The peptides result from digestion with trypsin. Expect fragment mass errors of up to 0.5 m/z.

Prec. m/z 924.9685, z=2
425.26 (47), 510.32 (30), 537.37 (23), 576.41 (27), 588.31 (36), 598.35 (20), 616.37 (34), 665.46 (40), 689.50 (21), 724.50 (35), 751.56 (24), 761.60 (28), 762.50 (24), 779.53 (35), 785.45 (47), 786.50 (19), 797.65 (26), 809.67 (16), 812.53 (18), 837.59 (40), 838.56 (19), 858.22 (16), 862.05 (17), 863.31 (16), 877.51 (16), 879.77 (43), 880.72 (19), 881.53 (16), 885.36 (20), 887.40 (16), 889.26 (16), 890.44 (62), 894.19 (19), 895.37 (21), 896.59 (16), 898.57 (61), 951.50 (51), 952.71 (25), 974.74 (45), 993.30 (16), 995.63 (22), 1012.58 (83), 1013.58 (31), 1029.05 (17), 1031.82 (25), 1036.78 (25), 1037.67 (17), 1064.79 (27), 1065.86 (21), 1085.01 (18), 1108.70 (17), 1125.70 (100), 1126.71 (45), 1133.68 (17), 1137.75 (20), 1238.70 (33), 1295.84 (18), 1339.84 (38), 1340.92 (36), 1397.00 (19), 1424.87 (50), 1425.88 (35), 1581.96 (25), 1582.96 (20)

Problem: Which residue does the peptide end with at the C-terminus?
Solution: R (arginine).

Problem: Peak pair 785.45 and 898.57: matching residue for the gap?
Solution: Spacing 113.12 -> leucine or isoleucine (L/I), residue mass 113.08.

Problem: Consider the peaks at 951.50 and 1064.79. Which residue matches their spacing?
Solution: Gap: 113.29 | Match: leucine or isoleucine (L/I) | Residue mass: 113.08

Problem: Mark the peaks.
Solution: y9 (1125.70), y8 (1012.58), y7 (898.57), b8 (951.50), b12 (1424.87), y3 (425.26), y6 (785.45), y9 isotope (1126.71), b7 (837.59), y11 (1339.84), y11 isotope (1340.92), b6 (724.50), b12 isotope (1425.88), y10 (1238.70), y8 isotope (1013.58), b4 (510.32), b9 (1064.79), y13 (1581.96), a9 (1036.78), y4-NH3 (537.37), b9 isotope (1065.86), y13 isotope (1582.96), b7 isotope (838.56), y6 isotope (786.50), b11 (1295.84)

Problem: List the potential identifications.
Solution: (pyro)-QRLETILNLC(cam)AEYSR (99%)

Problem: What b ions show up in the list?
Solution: b4, b6, b7, b8, b9, b11 and b12.

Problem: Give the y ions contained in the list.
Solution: y3, y6, y7, y8, y9, y10, y11 and y13.

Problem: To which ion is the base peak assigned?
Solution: At m/z 1125.70 the ion is y9, which denotes the last 9 residues (LNLCAEYSR), charge 1+.

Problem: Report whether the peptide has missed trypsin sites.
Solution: Count: 1. Location: after R2.